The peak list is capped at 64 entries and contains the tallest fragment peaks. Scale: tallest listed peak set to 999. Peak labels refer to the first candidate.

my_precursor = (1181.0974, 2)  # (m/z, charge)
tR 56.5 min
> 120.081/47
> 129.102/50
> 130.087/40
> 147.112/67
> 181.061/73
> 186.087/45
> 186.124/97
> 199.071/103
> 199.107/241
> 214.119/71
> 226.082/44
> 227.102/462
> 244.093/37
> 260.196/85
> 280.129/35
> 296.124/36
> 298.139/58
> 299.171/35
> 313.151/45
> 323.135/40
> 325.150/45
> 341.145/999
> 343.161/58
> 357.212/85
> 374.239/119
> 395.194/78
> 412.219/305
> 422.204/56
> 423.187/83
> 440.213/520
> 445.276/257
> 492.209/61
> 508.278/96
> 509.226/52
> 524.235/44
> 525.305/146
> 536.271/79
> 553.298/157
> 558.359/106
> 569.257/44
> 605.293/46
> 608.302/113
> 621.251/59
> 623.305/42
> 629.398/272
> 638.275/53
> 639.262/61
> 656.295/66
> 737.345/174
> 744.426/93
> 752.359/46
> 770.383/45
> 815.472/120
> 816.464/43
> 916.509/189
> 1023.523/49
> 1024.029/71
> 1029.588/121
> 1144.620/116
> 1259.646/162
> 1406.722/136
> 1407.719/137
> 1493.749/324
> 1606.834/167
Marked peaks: y1 +K = 147.112; y2 +L = 260.196; y3 +N = 374.239; y4 +A = 445.276; y5 +L = 558.359; y6 +A = 629.398; y7 +D = 744.426; y9 +TA = 916.509; y10 +L = 1029.588; y11 +D = 1144.620; y12 +D = 1259.646; y13 +F = 1406.722; y14 +S = 1493.749; y15 +L = 1606.834; y19(2+) = 1023.523; y1-H2O = 129.102; y1-NH3 = 130.087; y3-NH3 = 357.212; b2-H2O = 199.071; b3-H2O = 298.139; b4-H2O = 395.194; b5-H2O = 524.235; b6-H2O = 638.275; b6-NH3 = 639.262; b7-H2O = 737.345; internal AN = 186.087; internal NV-CO = 186.124; internal PE-CO = 199.107; internal NV = 214.119; internal EN-H2O = 226.082; internal PE = 227.102; internal EN = 244.093; internal LAN = 299.171; internal PEN-H2O = 323.135; internal ENV-H2O = 325.150; internal PEN = 341.145; internal ENV = 343.161; internal VPEN = 440.213; internal PENVL = 553.298; Imm-F = 120.081; y19(2+) iso1 = 1024.029; y13 iso1 = 1407.719
First choice: ESVPENVLSFDDLTADALANLK (confidence 99%)
Calculated monoisotopic mass: 2360.1747 Da; Bond coverage: 15 of 21; Species: Homo sapiens; Precursor neutral mass: 2360.180 Da; Order not fixed by the main ion series: E1-V3, P4-V7, T14-A15

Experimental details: The sample analysed here came from Homo sapiens. Fragmentation by HCD.